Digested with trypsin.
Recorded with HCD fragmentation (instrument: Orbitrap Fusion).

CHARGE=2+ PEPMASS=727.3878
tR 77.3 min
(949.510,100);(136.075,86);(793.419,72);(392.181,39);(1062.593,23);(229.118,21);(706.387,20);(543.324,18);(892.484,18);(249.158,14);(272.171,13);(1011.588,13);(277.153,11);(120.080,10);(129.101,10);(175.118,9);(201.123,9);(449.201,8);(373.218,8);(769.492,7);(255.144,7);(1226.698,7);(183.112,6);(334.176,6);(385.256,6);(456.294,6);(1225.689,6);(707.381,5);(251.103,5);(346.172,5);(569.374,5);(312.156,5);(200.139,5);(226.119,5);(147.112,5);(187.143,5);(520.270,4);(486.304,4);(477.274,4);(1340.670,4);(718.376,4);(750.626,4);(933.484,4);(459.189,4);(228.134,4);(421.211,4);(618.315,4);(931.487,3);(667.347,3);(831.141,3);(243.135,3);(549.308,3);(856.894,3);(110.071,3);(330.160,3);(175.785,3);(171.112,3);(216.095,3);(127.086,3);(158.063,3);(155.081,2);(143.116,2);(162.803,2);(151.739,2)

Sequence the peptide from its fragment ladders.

Precursor (2+) at m/z 727.3878: neutral mass 1452.761 Da.

y fragments, read from the C-terminus, starting with one water and one proton (19.018):
y1 175.118: +156.100 = R
y2 272.171: +97.053 = P
y3 373.218: +101.047 = T
y4 486.304: +113.086 = L/I
y5 543.324: +57.020 = G
y6 706.387: +163.063 = Y
y7 793.419: +87.032 = S
y8 892.484: +99.065 = V
y9 949.510: +57.026 = G
y10 1062.593: +113.083 = L/I
y12 1340.670: +278.077 = a mass that would fit D + Y, or M + M(+15.99)
Going from the last y ion to the whole peptide (MH+): 113.10 = L/I

The b-ion series, read from the N-terminus, with a start of 1.007 (one proton):
b2 229.118: +228.111 = a mass that would fit D + L/I, or E + V, or M + P
b3 392.181: +163.063 = Y

The complement of y 1340.670 lies 115.01 from b 229.118: D

Peptide match LDYLGVSYGLTPR; calc. mass 1452.761 Da. The ladders do not distinguish L from I.

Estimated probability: 99%
Fragment ions: imm Y = 136.075; internal LG-CO = 143.116; internal LG = 171.112; y1+ = 175.118; a2+ = 201.123; b2+ = 229.118; internal YL-CO = 249.158; internal SY = 251.103; y2-NH3+ = 255.144; y2+ = 272.171; internal YL = 277.153; internal YLG = 334.176; y3+ = 373.218; b3+ = 392.181; internal DYLG = 449.201; y4+ = 486.304; y5+ = 543.324; y6+ = 706.387; p-H2O++ = 718.376; y7+ = 793.419; y8+ = 892.484; y9+ = 949.510; y10+ = 1062.593; y12+ = 1340.670